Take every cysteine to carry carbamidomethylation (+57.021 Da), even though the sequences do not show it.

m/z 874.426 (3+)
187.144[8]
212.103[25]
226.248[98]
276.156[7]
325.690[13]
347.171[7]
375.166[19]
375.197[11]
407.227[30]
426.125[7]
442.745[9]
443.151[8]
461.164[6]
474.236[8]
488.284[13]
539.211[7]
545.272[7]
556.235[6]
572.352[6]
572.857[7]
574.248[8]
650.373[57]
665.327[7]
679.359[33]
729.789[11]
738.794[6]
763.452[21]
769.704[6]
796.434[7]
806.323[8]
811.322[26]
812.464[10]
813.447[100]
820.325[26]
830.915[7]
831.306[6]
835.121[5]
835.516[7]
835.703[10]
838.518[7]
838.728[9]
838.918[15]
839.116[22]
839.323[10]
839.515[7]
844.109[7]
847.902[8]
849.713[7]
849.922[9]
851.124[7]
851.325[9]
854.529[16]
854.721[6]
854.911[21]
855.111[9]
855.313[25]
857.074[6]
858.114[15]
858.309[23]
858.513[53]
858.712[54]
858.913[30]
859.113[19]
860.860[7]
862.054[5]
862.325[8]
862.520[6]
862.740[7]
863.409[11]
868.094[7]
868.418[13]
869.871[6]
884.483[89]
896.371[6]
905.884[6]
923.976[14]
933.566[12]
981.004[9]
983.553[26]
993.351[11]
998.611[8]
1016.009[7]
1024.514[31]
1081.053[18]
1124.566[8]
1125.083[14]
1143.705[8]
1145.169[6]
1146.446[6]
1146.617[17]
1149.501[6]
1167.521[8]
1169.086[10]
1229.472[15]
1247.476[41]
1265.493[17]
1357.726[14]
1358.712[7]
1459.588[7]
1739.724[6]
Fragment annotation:
- 325.69: y(5)^2
- 443.15: b(5)-H2O
- 461.16: b(5)
- 556.24: b(6)-H2O
- 572.35: y(10)^2
- 572.86: y(10)^2+i
- 574.25: b(6)
- 650.37: y(5)
- 763.45: y(6)
- 868.42: parent-H2O^3
- 923.98: y(17)^2
- 933.57: y(8)
- 981.00: y(18)^2
- 1016.01: y(19)-NH3^2
- 1024.51: y(19)^2
- 1081.05: y(20)^2
- 1124.57: y(21)^2
- 1143.71: y(10)
- 1167.52: b(23)^2
Rank 1: GDNSSLSNTGNNDDSPLGILPHQIR
Match probability: 90%
Mods: none | Theoretical neutral mass: 2620.2477 Da | Bonds covered: 10 of 24 | Neutral mass: 2620.256 Da | Order taken from the database: G1-S4, T9-S15, P16-L17, G18-I19, P21-Q23, I24-R25

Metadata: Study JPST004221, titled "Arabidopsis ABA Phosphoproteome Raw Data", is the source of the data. The sample is from Arabidopsis thaliana. Conditions of this sample: strain: Col-0; genotype: wild type; material: root; treatment: abscisic acid (ABA); dose: 50 µM; time: 0 min; extract: phosphopeptide enrichment (HAMMOC). Enzymatic digestion was performed using trypsin. The measurements used Q Exactive as the mass spectrometer and HCD for fragmentation.